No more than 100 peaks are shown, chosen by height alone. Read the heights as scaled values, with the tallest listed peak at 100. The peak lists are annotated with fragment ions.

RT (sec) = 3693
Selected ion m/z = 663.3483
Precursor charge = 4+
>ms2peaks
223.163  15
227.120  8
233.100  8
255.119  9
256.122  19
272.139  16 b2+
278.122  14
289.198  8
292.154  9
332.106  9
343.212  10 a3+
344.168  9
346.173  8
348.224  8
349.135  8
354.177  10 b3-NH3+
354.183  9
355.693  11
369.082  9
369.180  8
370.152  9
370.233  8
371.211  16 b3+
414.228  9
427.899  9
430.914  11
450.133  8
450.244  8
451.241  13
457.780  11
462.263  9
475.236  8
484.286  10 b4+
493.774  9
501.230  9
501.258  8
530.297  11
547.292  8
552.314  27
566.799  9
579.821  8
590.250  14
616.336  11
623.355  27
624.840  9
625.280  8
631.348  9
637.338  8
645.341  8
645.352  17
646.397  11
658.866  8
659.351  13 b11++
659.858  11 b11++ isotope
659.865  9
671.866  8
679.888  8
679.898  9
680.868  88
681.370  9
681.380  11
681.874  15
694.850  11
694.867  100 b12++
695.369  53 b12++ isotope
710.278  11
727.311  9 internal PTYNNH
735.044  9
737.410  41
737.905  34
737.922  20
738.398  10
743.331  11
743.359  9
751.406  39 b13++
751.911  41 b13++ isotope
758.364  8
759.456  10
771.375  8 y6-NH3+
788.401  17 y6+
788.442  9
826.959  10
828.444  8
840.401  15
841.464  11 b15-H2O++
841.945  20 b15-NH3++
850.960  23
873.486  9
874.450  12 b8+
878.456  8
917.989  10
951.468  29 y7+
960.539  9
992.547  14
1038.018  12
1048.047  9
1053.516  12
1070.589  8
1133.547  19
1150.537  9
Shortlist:
* DRVITTSTRTWALPTYNNHLYK (prob. 90%)
Elemental formula: C119H184N34O35
Monoisotopic mass: 2649.3663 Da
Bonds covered: 9 of 21
Observed mass: 2649.364 Da
Cleavage: one end was not made by the enzyme
Residues the ladder does not order: D1-R2, T5-T8, R9-W11, P14-T15, N17-K22

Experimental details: Recorded for this sample: organism: adeno-associated virus (recombinant vector); strain: AAV serotype 9; material: purified recombinant AAV vector preparation. The enzyme used for digestion was Asp-N. Run on timsTOF fleX MALDI-2.